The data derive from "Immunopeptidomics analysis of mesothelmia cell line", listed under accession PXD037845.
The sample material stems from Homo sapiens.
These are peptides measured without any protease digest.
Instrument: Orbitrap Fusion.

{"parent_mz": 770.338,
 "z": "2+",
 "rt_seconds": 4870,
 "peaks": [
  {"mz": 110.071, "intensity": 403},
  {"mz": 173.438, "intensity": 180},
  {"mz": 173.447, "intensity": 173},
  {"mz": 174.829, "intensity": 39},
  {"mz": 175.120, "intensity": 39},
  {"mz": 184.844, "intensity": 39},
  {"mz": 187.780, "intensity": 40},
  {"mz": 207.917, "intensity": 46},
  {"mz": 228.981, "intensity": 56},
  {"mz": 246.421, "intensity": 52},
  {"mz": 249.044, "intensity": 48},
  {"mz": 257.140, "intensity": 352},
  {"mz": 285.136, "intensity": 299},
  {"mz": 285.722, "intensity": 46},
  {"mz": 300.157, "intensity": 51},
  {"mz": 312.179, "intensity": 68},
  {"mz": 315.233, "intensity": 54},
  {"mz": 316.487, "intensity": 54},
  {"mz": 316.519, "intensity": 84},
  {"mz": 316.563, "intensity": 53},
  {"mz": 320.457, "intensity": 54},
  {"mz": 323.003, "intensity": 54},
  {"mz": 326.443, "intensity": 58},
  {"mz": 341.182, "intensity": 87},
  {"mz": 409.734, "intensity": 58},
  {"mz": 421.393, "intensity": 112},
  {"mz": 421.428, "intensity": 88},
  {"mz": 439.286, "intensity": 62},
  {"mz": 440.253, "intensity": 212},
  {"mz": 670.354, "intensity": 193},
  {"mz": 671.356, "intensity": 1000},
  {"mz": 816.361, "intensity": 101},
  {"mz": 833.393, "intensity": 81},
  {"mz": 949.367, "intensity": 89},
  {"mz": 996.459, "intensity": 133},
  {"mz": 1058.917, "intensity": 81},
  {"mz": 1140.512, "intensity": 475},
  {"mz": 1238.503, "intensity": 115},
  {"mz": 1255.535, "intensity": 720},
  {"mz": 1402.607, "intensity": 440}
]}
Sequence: HFDGSYSTFGEHR
Estimated confidence: secure
Monoisotopic mass: 1538.6539 Da | Explained intensity: 50% | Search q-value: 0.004 | Precursor neutral mass: 1538.661 Da | Stretches of unproven order: G4-S5, S7-E11
Assigned peaks: {"175.120": "y1", "312.179": "y2", "833.393": "y7", "996.459": "y8", "1140.512": "y10", "1255.535": "y11", "1402.607": "y12", "285.136": "b2", "816.361": "y7-NH3", "1238.503": "y11-NH3", "257.140": "a2", "110.071": "imm H"}